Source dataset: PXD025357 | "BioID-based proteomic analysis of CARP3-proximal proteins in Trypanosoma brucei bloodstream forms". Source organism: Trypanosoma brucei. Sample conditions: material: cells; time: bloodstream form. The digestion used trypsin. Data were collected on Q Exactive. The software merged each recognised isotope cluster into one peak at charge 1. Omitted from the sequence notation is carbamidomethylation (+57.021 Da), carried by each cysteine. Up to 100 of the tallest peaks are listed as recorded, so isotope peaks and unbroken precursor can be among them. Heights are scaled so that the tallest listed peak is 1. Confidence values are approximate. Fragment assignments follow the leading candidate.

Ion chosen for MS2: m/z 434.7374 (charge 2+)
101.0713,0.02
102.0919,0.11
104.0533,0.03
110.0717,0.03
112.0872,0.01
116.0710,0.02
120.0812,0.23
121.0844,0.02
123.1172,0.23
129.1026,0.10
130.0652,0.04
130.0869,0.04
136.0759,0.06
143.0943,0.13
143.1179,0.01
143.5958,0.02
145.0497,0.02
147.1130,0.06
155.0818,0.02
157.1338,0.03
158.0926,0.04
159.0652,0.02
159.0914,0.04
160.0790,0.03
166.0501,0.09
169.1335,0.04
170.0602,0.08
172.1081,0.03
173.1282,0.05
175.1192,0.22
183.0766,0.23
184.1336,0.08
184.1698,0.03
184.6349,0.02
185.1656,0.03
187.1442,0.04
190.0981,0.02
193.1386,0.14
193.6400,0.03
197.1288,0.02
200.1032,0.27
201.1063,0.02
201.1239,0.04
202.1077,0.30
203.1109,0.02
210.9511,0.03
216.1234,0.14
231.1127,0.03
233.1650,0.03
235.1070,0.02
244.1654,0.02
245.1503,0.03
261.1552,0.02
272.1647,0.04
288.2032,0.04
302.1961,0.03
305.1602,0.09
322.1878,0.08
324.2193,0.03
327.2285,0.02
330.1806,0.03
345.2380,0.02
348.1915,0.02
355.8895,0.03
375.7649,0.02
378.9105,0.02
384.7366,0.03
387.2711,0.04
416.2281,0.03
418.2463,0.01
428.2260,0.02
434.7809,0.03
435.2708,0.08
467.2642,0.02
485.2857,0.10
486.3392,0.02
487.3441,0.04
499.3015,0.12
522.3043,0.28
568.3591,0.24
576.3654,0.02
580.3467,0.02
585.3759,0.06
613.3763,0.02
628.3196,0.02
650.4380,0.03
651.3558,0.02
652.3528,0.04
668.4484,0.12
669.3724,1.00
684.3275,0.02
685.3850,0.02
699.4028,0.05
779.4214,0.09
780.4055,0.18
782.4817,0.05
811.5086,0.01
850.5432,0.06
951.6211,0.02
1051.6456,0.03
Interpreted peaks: 101.07 is Imm-Q; 112.09 is Imm-R-17; 120.08 is Imm-F; 121.08 is Imm-F iso1; 158.09 is y1-17; 172.11 is a2; 173.13 is int. SL-28; 175.12 is y1; 183.08 is b2-17; 200.10 is b2; 201.11 is b2 iso1; 201.12 is int. SL; 235.11 is int. FS; 305.16 is y2-17; 322.19 is y2; 330.18 is int. FSL-18; 348.19 is int. FSL; 418.25 is y3-17; 522.30 is y4; 651.36 is y5-18; 652.35 is y5-17; 669.37 is y5; 779.42 is y6-18; 780.41 is y6-17
Best candidate: AQFSLFR
Confidence: moderate
Precursor neutral mass: 867.460 Da